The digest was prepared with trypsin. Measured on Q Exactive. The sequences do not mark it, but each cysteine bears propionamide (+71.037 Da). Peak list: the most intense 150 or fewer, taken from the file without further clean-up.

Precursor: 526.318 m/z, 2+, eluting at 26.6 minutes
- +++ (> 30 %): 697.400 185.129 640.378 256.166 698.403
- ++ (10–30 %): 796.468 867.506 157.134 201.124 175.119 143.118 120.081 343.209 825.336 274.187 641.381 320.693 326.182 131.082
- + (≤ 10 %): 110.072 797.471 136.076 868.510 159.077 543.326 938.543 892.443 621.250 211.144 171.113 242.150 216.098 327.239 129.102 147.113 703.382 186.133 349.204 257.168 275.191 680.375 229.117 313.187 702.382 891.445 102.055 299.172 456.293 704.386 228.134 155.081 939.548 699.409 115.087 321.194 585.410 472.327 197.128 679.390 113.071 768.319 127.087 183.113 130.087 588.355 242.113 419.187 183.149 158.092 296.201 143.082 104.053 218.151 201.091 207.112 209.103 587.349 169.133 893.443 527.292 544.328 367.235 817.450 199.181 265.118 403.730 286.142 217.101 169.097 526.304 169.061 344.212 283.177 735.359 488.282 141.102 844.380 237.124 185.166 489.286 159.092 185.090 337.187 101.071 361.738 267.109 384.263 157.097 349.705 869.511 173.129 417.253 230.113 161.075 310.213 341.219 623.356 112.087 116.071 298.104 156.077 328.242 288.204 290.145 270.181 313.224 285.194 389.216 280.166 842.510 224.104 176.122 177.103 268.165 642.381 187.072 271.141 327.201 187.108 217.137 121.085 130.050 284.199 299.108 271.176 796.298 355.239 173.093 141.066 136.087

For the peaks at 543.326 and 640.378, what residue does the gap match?
The step is 97.052; proline (P) has residue mass 97.053 and matches it.

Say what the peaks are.
112.09 -> immonium R-NH3, 115.09 -> int. AA-CO, 127.09 -> int. GP-CO, 129.10 -> int. VG-CO, 141.10 -> int. PA-CO, 143.08 -> int. AA, 143.12 -> int. AV-CO, 155.08 -> int. GP, 157.10 -> int. VG, 157.13 -> a2, 158.09 -> y1-NH3, 169.10 -> int. PA, 171.11 -> int. AV, 173.13 -> int. SL-CO, 175.12 -> y1, 176.12 -> y1 isotope, 183.11 -> int. SL-H2O, 183.15 -> int. LP-CO, 185.09 -> int. PS, 185.13 -> b2, 186.13 -> b2 isotope, 201.12 -> int. SL, 211.14 -> int. LP, 224.10 -> int. GPS-H2O, 228.13 -> int. AVG, 242.11 -> int. GPS, 242.15 -> int. AAV, 256.17 -> b3, 257.17 -> b3 isotope, 299.17 -> int. AAVG, 320.69 -> y6 2+, 321.19 -> y6 2+ isotope, 326.18 -> y3-NH3, 343.21 -> y3, 344.21 -> y3 isotope, 349.20 -> y7 2+, 349.71 -> y7 2+ isotope, 456.29 -> y4, 543.33 -> y5, 544.33 -> y5 isotope, 623.36 -> y6-NH3, 640.38 -> y6, 641.38 -> y6 isotope, 642.38 -> y6 2nd isotope, 679.39 -> y7-H2O, 680.38 -> y7-NH3, 697.40 -> y7, 698.40 -> y7 isotope, 699.41 -> y7 2nd isotope, 796.47 -> y8, 797.47 -> y8 isotope, 867.51 -> y9, 868.51 -> y9 isotope, 869.51 -> y9 2nd isotope, 938.54 -> y10, 939.55 -> y10 isotope

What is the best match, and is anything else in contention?
LAAVGPSLPAR
P(correct): 99%
Likely also present: SAGMDVVDVR/2 at m/z 524.76, with 159.08 -> b2, 216.10 -> b3, 274.19 -> y2, 389.22 -> y3, 488.28 -> y4, 587.35 -> y5, 702.38 -> y6